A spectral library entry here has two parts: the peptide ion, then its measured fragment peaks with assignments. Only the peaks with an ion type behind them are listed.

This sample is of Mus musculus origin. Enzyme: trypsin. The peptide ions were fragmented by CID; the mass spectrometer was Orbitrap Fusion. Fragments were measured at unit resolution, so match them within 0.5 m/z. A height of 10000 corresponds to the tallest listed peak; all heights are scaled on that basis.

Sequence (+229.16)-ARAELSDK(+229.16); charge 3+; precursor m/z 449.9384
[329.27,4997] <b4(2+)>
[376.40,5707] <y1>
[377.38,397] <y1 iso1>
[444.13,2503] <prec-H2O(3+)>
[486.86,10000] <b7(2+)>
[491.50,2296] <y2>
[511.51,1209] <b3-NH3>
[578.43,5024] <y3>
[640.51,2940] <b4-NH3>
[691.58,2341] <y4>
[891.63,278] <y6>
Conf.: 99%

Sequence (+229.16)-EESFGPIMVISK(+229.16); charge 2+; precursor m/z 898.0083
[331.33,841] <a1>
[359.29,1177] <b1>
[376.39,2133] <y1>
[463.39,5034] <y2>
[488.43,5420] <b2>
[547.53,1294] <a3>
[575.40,4150] <b3>
[576.53,6270] <y3>
[675.59,3289] <y4>
[694.54,2739] <a4>
[704.56,1680] <b4-H2O>
[722.51,4502] <b4>
[779.47,6401] <b5>
[780.29,547] <b5 iso1>
[806.64,4861] <y5>
[876.54,1520] <b6>
[889.15,4111] <prec-H2O(2+)>
[961.69,1508] <a7>
[989.67,4204] <b7>
[1016.80,6069] <y7>
[1017.69,720] <y7 iso1>
[1073.81,10000] <y8>
[1120.74,5083] <b8>
[1121.73,1013] <b8 iso1>
[1191.84,726] <a9>
[1219.73,8809] <b9>
[1220.90,4739] <y9>
[1307.88,7617] <y10>
[1308.88,747] <y10 iso1>
[1332.86,6436] <b10>
[1419.91,1396] <b11>
[1436.93,1550] <y11>
[1437.94,1432] <y11 iso1>
Conf.: 99%

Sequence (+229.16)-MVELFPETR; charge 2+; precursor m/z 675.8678
[259.25,294] <y2-NH3>
[276.28,7100] <y2>
[333.26,479] <a1>
[361.30,2209] <b1>
[460.43,1847] <b2>
[485.41,1525] <y4-NH3>
[502.33,1272] <y4>
[561.38,434] <a3>
[589.43,3987] <b3>
[666.99,2312] <prec-H2O(2+)>
[702.56,3708] <b4>
[762.54,3440] <y6>
[821.63,575] <a5>
[849.64,9399] <b5>
[850.47,296] <b5 iso1>
[891.59,2278] <y7>
[946.76,457] <b6>
[990.69,4558] <y8>
[1047.71,1086] <a7>
[1075.70,10000] <b7>
[1076.65,359] <b7 iso1>
[1176.80,688] <b8>
Conf.: 99%